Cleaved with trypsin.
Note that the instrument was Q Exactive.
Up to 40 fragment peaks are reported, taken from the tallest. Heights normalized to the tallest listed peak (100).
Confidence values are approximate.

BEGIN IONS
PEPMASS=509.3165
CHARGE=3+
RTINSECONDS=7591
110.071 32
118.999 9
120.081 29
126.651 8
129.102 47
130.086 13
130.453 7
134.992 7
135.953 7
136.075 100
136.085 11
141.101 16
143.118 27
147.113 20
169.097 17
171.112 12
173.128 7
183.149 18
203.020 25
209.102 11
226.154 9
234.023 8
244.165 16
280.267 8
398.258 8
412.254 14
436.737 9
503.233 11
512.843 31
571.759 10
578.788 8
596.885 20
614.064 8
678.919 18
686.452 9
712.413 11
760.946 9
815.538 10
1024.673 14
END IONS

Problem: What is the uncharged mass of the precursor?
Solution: The expression (m/z − 1.00728) × 3 evaluates to 1524.928 Da.

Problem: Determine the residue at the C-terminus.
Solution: Lysine (K).

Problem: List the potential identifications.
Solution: GLYPAPLKIIDVVK - 99%

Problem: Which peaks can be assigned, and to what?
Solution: y1 at 147.11, y3++ at 173.13, y6 at 686.45, y9 at 1024.67, y9++ at 512.84, y11++ at 596.89, y11+++ at 398.26, b2 at 171.11, b7 at 712.41, y1-H2O at 129.10, y1-NH3 at 130.09, a2 at 143.12, internal PA-CO at 141.10, internal PA at 169.10, immonium Y at 136.08